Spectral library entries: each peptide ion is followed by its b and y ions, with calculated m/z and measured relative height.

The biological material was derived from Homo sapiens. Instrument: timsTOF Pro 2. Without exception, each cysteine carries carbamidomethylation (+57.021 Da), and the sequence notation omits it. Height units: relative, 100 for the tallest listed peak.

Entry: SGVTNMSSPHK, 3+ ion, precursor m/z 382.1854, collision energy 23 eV
284.1717;64 [y2]
345.1768;76 [b4]
381.2245;98 [y3]
451.2134;97 [y8 2+]
459.2198;55 [b5]
468.2565;48 [y4]
529.2584;64 [y10 2+]
555.2885;100 [y5]
590.2603;47 [b6]
686.3290;69 [y6]
800.3719;83 [y7]
901.4196;66 [y8]

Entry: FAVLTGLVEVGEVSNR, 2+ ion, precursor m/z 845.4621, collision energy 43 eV
318.1812;100 [b3]
376.1939;49 [y3]
431.2653;25 [b4]
475.2623;34 [y4]
532.3130;25 [b5]
604.3049;11 [y5]
661.3264;67 [y6]
702.4185;37 [b7]
760.3948;88 [y7]
801.4869;35 [b8]
889.4374;27 [y8]
930.5295;36 [b9]
988.5058;20 [y9]
1101.5898;23 [y10]
1158.6113;31 [y11]
1259.6591;38 [y12]

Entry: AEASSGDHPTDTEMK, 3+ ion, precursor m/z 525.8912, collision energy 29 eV
278.1533;78 [y2]
479.7186;100 [y8 2+]
565.7428;67 [y10 2+]
609.2588;61 [y11 2+]
623.2705;19 [y5]
652.7748;36 [y12 2+]
688.2933;62 [y13 2+]
724.3182;77 [y6]
752.8146;67 [y14 2+]
821.3710;62 [y7]
1217.5103;17 [y11]

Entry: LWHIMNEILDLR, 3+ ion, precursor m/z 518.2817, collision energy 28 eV
403.2299;26 [y3]
437.2296;66 [b3]
516.3140;58 [y4]
550.3137;71 [b4]
629.3981;26 [y5]
681.3541;100 [b5]
795.3970;14 [b6]

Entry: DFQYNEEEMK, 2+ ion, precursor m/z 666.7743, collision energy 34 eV
263.1026;67 [b2]
278.1533;34 [y2]
391.1612;59 [b3]
407.1959;33 [y3]
536.2385;55 [y4]
665.2811;8 [y5]
779.3240;100 [y6]
797.3101;35 [b6]
942.3873;60 [y7]
1070.4459;36 [y8]